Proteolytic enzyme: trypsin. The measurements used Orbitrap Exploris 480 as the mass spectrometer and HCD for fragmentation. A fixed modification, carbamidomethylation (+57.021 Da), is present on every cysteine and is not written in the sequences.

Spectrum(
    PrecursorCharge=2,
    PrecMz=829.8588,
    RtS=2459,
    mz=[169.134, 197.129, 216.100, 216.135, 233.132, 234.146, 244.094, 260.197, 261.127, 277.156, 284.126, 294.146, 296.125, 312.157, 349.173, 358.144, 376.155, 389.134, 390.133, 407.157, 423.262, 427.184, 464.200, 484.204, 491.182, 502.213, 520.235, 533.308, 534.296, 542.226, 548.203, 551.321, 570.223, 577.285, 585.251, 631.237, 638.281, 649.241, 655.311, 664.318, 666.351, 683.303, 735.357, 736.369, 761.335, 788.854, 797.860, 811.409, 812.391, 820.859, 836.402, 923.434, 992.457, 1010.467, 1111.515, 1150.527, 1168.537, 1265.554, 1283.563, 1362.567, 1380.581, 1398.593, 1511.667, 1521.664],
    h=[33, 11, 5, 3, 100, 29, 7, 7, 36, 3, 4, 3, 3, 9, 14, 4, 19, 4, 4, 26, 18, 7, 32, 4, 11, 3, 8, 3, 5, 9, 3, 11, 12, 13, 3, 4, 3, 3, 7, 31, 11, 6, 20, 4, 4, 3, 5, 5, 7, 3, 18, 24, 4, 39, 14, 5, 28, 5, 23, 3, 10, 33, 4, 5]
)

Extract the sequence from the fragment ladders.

Converting the precursor at m/z 829.8588 (2+) to neutral mass gives 1657.703 Da.

y-ion ladder, read starting at the C-terminus, from H2O plus a proton (19.018):
y2 234.146: +215.128 = maybe K + S; order not shown
y3 349.173: +115.027 = D
y4 464.200: +115.027 = D
y5 577.285: +113.085 = L/I
y6 664.318: +87.033 = S
y7 735.357: +71.039 = A
y8 836.402: +101.045 = T
y9 923.434: +87.032 = S
y10 1010.467: +87.033 = S
y11 1111.515: +101.048 = T
y12 1168.537: +57.022 = G
y13 1283.563: +115.026 = D
y14 1398.593: +115.030 = D
y15 1511.667: +113.074 = L/I
From the end of the y ladder to the whole peptide (MH+): 147.04 = M(+15.99)

b series, read from the N-terminus, starting from a proton (1.007):
b2 261.127: +260.120 = maybe L/I + M(+15.99), or P + Y; order not shown
b3 376.155: +115.028 = D
b4 491.182: +115.027 = D
b5 548.203: +57.021 = G

Partial sequence: M[Oxidation]LDDGTSSTASLDD[215.128]. Leu and Ile weigh the same, so both are written L.

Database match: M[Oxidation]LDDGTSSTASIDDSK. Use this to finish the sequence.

The gap of 215.128 is SK, calculated 215.127.
The whole peptide comes to 1657.699 Da, against 1657.703 measured.

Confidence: near certain
Fragment ions: 234.146 y2, 349.173 y3, 464.200 y4, 577.285 y5, 664.318 y6, 735.357 y7, 836.402 y8, 923.434 y9, 1010.467 y10, 1111.515 y11, 1168.537 y12, 1283.563 y13, 1398.593 y14, 1511.667 y15, 261.127 b2, 376.155 b3, 491.182 b4, 548.203 b5, 216.135 y2-H2O, 992.457 y10-H2O, 1150.527 y12-H2O, 1265.554 y13-H2O, 1380.581 y14-H2O, 197.129 b2-CH4SO, 312.157 b3-CH4SO, 358.144 b3-H2O, 427.184 b4-CH4SO, 484.204 b5-CH4SO, 585.251 b6-CH4SO, 631.237 b6-H2O, 233.132 a2, 797.860 precursor-CH4SO(2+), 820.859 precursor-H2O(2+), 389.134 internal DDGT